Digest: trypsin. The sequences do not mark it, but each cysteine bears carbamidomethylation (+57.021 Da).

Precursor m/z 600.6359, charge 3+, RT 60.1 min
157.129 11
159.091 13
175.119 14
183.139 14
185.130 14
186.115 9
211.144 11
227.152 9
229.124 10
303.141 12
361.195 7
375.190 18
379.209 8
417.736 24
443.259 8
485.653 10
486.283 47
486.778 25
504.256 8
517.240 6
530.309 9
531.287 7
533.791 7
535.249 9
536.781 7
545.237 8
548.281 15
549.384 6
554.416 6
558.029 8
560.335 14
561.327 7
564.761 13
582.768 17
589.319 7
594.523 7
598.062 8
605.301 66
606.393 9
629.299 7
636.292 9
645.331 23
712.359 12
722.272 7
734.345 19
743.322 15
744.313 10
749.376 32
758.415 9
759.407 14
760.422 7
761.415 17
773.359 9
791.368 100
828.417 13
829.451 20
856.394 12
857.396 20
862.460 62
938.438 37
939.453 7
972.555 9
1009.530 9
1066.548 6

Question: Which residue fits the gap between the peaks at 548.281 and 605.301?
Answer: A difference of 57.020 is observed; it matches glycine (G), residue mass 57.021.

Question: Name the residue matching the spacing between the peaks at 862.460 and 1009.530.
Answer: The distance between the peaks is 147.070, which fits the residue mass of phenylalanine (F), 147.068.

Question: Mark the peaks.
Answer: 175.119 (y1 +R), 548.281 (y4 +PFE), 605.301 (y5 +G), 734.345 (y6 +E), 791.368 (y7 +G), 938.438 (y8 +F), 185.130 (b2 +AL), 379.209 (b4 +GH), 749.376 (b7 +PIC), 375.190 (b7^2+), 862.460 (b8 +L), 1009.530 (b9 +F), 1066.548 (b10 +G), 773.359 (y7-18), 361.195 (b4-18), 211.144 (internal-PI)

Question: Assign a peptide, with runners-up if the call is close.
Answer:
1) ALGHPICLFGEGPFER (0.99)

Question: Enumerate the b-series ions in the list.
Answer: b2, b4, b7, b8, b9 and b10.

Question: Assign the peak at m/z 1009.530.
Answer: The ion b9 accounts for m/z 1009.530: the first 9 residues (ALGHPICLF), charge 1+.